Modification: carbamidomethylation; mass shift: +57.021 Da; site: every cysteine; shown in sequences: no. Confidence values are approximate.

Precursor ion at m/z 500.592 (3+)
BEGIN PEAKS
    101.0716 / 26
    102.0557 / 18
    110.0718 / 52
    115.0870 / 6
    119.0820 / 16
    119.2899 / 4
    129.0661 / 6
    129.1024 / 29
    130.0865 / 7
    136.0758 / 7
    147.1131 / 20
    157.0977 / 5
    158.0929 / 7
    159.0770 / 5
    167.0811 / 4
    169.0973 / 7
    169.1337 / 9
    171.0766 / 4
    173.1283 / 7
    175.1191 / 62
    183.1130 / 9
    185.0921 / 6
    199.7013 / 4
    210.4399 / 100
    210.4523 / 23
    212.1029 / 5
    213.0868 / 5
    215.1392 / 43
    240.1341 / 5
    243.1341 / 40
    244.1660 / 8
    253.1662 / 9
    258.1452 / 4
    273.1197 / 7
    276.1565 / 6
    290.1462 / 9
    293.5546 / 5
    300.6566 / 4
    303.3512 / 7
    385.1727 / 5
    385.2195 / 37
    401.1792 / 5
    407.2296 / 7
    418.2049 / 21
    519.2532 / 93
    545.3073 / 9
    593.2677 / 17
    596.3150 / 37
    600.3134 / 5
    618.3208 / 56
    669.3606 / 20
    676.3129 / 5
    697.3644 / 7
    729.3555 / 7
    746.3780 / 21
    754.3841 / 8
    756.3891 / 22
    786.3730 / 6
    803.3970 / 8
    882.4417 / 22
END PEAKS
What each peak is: 175.12 (y1 +R) | 290.15 (y2 +D) | 418.20 (y3 +Q) | 519.25 (y4 +T) | 618.32 (y5 +V) | 746.38 (y6 +Q) | 803.40 (y7 +G) | 385.22 (b3 +IRD) | 596.32 (b5 +PN) | 697.36 (b6 +T) | 754.38 (b7 +G) | 882.44 (b8 +Q) | 158.09 (y1-NH3) | 273.12 (y2-NH3) | 401.18 (y3-NH3) | 600.31 (y5-H2O) | 300.66 (y5-H2O++) | 729.36 (y6-NH3) | 786.37 (y7-NH3) | 253.17 (b2-NH3) | 159.08 (int. TG) | 185.09 (int. DP-CO) | 212.10 (int. PN) | 213.09 (int. DP) | 101.07 (imm. Q)
Peptide: IRDPNTGQVTQDR
ID confidence: very strong
Modifications: none
Formula: C60H102N22O23
Calculated mass: 1498.7488 Da
Explained intensity: 47%
Bond coverage: 9 of 12
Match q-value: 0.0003
Order not shown by the fragments: I1-D3, P4-N5

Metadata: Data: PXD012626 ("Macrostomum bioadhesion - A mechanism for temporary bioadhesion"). Sample species: Macrostomum lignano. The digestion used trypsin. These are HCD spectra acquired on Q Exactive.